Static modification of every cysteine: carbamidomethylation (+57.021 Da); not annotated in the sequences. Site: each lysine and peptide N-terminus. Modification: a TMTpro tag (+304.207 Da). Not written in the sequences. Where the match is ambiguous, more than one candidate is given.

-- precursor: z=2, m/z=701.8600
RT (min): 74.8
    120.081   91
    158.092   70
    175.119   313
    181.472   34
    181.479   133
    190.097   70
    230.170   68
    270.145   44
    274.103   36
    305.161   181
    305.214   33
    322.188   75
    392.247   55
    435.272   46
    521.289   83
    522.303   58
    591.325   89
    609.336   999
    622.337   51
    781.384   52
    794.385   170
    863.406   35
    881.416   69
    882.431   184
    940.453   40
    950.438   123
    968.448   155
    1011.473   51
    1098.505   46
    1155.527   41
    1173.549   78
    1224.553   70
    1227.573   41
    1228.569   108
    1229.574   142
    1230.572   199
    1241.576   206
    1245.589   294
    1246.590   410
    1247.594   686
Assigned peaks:
* 120.081 = F immonium
* 158.092 = y1-NH3
* 175.119 = y1
* 274.103 = int(TGD)
* 305.161 = y2-NH3
* 305.214 = cleaved tag
* 322.188 = y2
* 392.247 = b1
* 435.272 = y3
* 521.289 = b2
* 522.303 = y4
* 591.325 = y5-H2O
* 609.336 = y5
* 622.337 = b3
* 781.384 = y7
* 794.385 = b5
* 863.406 = b6-H2O
* 881.416 = b6
* 882.431 = y8
* 940.453 = a7
* 950.438 = b7-H2O
* 968.448 = b7
* 1011.473 = y9
Peptide: SETGDSSIFR
Probability: 99%
Mods: only the fixed ones
Monoisotopic mass: 1401.7061 Da
Matched intensity: 53%
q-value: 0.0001

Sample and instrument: The study covers Homo sapiens and Mus musculus. Sample conditions: run type: fraction series; material: hippocampus; tmt channels: wild type and Crbn knockout mice (4 each); fraction: 14. Proteins were digested with trypsin. MS/MS on Orbitrap Eclipse, fragmentation by HCD.